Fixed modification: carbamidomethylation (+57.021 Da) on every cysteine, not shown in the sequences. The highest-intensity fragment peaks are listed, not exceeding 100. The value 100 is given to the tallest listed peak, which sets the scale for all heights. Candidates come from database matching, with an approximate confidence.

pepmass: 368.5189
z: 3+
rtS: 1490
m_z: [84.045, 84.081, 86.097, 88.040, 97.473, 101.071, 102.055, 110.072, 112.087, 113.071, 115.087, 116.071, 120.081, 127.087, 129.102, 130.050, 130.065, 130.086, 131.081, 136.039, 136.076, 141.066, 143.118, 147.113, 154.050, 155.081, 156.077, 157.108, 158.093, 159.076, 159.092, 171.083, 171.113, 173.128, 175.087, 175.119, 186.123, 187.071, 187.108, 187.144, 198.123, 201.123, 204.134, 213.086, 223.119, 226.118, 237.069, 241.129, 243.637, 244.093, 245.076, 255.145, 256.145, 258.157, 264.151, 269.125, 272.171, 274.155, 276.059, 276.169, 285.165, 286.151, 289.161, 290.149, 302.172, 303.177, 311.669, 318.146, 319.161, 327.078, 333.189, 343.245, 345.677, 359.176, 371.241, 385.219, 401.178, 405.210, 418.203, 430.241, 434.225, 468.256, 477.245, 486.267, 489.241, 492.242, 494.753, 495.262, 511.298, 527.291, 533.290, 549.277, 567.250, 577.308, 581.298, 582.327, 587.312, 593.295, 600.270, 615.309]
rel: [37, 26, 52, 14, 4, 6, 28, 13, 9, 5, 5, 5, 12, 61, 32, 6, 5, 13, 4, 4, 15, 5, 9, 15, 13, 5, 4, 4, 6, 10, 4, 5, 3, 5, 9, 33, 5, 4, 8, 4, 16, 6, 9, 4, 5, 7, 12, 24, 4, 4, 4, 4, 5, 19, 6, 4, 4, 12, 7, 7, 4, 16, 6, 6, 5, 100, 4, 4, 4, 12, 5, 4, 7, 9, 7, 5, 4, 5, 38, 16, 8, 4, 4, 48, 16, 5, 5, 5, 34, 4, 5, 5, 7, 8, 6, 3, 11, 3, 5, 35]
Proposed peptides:
1. TRIDEAN(deam)QR - high
Theoretical neutral mass: 1102.5367 Da
Error: -1.7 ppm
Source protein: Synaptosomal-associated protein 25 (Snap25, P60879)
Position in protein: 190-198
Protein's organism: Mus musculus
Neutral mass: 1102.535 Da
Order taken from the database: T1-R2
What each peak is: 84.045: immonium E-H2O | 86.097: immonium L/I | 88.040: immonium D | 101.071: immonium Q | 102.055: immonium E | 112.087: immonium R-NH3 | 157.108: y(1)-H2O | 158.093: y(1)-NH3 | 175.119: y(1) | 186.123: b(3)²⁺ | 241.129: b(2)-NH3 | 243.637: b(4)²⁺ | 258.157: b(2) | 285.165: y(2)-H2O | 286.151: y(2)-NH3 | 303.177: y(2) | 343.245: a(3) | 371.241: b(3) | 385.219: internal RID | 401.178: y(3)-NH3 | 418.203: y(3) | 468.256: b(4)-H2O | 486.267: b(4) | 489.241: y(4) | 587.312: a(5) | 600.270: y(5)-H2O | 615.309: b(5)

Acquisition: The sample derives from Mus musculus. Sample details: genotype: wild type. Digestion was done with trypsin. Instrument: Q Exactive Plus (fragmentation by HCD).